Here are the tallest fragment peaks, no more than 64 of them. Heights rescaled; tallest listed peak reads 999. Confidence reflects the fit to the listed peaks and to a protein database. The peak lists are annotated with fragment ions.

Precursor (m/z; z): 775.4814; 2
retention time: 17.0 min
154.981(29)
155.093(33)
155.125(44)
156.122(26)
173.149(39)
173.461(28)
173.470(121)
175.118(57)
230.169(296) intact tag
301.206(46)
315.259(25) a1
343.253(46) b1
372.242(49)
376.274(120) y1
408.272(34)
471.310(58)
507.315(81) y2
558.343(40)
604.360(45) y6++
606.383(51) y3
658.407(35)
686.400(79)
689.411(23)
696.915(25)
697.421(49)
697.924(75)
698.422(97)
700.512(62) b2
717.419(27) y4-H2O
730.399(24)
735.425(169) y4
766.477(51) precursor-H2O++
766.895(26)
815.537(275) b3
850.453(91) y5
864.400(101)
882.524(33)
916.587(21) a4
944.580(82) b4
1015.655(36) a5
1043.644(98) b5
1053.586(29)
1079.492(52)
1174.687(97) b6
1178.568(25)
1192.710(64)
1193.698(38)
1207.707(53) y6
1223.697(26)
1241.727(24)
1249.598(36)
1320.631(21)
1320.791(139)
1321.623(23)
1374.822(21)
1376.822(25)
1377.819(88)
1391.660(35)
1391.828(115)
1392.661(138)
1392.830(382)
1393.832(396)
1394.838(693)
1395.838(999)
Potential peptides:
  (tmt)-LK(tmt)DEVMK(tmt) | 0.99
PTMs: a TMT 6/10/11-plex tag on the N-terminus, a TMT 6/10/11-plex tag on K2 and a TMT 6/10/11-plex tag on K7; Chemical formula: C61[13C]12H127N12[15N]3O18S; Theoretical neutral mass: 1548.9518 Da; Precursor mass error: -2.3 ppm; Matched intensity: 28%; Cleavages seen: 6 of 6; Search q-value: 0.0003; Order taken from the database: none
Probable second peptide in the scan: (tmt)-AAVSQPVFAC(cam)DR [z=2] - 175.118 y1, 372.242 b2, 471.310 b3, 558.343 b4, 686.400 b5, 864.400 y7, 882.524 b7, 1079.492 y9, 1249.598 y11

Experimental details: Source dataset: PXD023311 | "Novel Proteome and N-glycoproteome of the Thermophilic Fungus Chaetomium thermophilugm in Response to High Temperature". The sample material stems from Thermochaetoides thermophila. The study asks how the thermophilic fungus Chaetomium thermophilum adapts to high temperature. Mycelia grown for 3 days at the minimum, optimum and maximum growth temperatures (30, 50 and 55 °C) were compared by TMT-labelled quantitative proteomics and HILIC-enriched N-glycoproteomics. Conditions of this sample: strain: CGMCC 3.17990; material: mycelium; medium: CCM medium; time: 3 days growth; temperature: 30, 50 and 55 °C mixed in one TMT set; fraction: 6. The digest was prepared with trypsin. How were the spectra acquired? On Q Exactive Plus, using HCD.